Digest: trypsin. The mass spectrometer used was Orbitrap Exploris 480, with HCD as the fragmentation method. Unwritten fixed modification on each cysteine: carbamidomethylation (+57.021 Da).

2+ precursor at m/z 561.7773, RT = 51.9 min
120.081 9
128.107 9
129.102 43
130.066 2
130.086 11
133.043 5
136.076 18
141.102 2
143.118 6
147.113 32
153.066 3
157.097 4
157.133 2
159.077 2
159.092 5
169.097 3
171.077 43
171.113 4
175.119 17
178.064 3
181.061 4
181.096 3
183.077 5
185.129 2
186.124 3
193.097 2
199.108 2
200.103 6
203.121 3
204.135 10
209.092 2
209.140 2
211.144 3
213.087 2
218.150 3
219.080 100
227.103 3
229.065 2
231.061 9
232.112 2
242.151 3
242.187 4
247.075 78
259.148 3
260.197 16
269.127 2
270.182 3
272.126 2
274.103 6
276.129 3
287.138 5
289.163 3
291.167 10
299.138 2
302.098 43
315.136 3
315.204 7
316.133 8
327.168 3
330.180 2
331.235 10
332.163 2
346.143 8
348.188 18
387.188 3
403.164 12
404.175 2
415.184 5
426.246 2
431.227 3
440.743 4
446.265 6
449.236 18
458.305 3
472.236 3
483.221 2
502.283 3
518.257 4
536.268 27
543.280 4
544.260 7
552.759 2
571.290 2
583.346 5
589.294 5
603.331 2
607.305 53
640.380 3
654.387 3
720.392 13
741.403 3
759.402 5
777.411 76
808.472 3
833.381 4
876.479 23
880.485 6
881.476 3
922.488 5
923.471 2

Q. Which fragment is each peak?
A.
y(1) 147.113
y(2) 204.135
y(3) 291.167
y(4) 348.188
y(5) 449.236
y(6) 536.268
y(7) 607.305
y(8) 720.392
y(9) 777.411
y(10) 876.479
b(2) 247.075
b(3) 346.143
b(4) 403.164
y(1)-H2O 129.102
y(1)-NH3 130.086
y(2)-H2O 186.124
y(4)-H2O 330.180
y(5)-H2O 431.227
y(6)-H2O 518.257
y(7)-H2O 589.294
y(9)-H2O 759.402
b(2)-H2O 229.065
a(2) 219.080
internal-GI-CO 143.118
internal-VG 157.097
internal-IA-CO 157.133
internal-AS 159.077
internal-GI 171.113
internal-IA 185.129
internal-GIA 242.151
internal-VGI 270.182

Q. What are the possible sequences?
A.
1. DMVGIASTGSGK [0.99]

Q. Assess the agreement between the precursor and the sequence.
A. m/z calculated: 561.7766. Resulting error: +1.2 ppm.

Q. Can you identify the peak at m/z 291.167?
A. You are looking at y(3) at m/z 291.167, which corresponds to the last 3 residues (SGK), charge 1+.